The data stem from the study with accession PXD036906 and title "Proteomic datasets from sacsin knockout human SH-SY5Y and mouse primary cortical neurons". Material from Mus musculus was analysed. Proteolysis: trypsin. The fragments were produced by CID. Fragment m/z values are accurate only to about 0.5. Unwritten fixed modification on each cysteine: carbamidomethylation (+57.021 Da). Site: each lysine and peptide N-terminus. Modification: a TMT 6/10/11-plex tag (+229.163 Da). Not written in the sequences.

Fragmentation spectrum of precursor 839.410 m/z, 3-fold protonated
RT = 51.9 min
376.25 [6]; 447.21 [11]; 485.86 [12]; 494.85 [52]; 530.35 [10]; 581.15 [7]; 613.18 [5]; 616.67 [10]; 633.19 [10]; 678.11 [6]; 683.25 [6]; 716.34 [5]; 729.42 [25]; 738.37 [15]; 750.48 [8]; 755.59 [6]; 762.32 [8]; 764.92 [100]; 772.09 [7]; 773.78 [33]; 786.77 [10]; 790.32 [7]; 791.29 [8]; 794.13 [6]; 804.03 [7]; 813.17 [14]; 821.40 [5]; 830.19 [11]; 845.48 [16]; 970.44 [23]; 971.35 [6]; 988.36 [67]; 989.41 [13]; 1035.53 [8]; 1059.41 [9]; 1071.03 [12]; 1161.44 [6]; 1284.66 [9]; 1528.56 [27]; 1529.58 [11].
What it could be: {"AGEASAESTGAAD(-18.01)GAAPEEGEAK": "35%"}
Neutral mass: 2515.208 Da
Peaks accounted for:
y1 376.25
y2 447.21
y7^2 494.85
y8^2 530.35
b11^2 581.15
b12^2 616.67
y4 633.19
y12^2 678.11
b6 716.34
b15^2 729.42
b16-H2O^2 755.59
y5 762.32
b16^2 764.92
b17^2 813.17
b7 845.48
y7-H2O 970.44
y7 988.36
y7 13C 989.41
b21^2 1035.53
y8 1059.41
b22^2 or y21-H2O^2 1071.03
b11 1161.44
y11 1284.66
b16 1528.56
b16 13C 1529.58